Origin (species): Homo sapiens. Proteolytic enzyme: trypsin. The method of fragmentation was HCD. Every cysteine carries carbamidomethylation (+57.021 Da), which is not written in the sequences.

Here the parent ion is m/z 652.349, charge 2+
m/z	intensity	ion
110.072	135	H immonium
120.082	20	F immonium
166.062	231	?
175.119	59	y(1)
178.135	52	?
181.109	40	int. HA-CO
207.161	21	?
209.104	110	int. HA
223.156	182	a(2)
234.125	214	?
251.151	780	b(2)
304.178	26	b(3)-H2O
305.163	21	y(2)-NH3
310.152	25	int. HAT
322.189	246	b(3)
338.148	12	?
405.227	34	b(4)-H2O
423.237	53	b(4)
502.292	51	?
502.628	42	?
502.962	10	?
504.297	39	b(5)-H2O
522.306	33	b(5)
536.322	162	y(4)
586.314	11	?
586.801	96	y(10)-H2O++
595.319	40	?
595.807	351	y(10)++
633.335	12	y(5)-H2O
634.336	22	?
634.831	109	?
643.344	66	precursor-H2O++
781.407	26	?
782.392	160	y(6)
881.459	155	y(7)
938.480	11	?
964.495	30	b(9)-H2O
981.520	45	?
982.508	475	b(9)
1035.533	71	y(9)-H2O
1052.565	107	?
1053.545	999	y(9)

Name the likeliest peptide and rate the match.
LHATVMN[Deamidated]TLFR
Confidence: confident, 99%

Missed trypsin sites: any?
None.

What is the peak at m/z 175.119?
Identity of m/z 175.119: y(1) - the last residue (R), charge 1+.